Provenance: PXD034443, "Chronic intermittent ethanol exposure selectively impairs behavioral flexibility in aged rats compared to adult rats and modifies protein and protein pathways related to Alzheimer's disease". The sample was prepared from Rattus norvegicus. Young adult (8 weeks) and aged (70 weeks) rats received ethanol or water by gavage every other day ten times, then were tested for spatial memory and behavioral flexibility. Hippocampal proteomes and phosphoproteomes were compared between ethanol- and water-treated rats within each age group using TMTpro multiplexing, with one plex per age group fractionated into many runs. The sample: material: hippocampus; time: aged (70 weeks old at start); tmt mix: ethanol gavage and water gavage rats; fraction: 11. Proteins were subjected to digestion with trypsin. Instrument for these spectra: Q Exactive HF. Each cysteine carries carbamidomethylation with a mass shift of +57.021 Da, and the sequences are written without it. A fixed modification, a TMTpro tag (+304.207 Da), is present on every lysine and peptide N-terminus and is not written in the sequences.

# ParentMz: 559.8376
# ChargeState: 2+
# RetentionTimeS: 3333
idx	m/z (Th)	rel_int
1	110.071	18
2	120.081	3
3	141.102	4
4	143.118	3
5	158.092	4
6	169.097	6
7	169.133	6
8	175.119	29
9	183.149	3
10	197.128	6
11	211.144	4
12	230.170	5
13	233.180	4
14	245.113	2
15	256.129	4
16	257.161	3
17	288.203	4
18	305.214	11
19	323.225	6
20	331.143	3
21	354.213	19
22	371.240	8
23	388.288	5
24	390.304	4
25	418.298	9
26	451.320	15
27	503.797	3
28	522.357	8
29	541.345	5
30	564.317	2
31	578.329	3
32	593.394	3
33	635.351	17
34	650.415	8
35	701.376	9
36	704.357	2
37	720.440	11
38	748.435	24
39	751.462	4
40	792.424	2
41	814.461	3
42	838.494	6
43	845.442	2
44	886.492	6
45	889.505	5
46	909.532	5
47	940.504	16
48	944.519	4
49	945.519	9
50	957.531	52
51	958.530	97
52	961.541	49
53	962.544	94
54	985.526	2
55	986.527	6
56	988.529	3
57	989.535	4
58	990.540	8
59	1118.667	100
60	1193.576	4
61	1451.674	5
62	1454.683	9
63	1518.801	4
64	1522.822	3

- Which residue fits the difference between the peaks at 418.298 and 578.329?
  The interval measures 160.031 and matches cysteine (C) with carbamidomethylation, residue mass 160.031.

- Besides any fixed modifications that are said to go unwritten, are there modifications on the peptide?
  No.

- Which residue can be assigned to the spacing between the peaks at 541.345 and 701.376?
  Difference 160.031, in line with cysteine (C) with carbamidomethylation (residue mass 160.031).

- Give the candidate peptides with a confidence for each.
  ICGLPVR (0.99)

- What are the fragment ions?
  175.119 y1 +R, 371.240 y3 +PV, 541.345 y5 +GL, 701.376 y6 +C, 418.298 b1 +I, 578.329 b2 +C, 635.351 b3 +G, 748.435 b4 +L, 158.092 y1-NH3, 257.161 y2-NH3, 354.213 y3-NH3, 390.304 a1, 720.440 a4, 1118.667 parent, 305.214 intact tag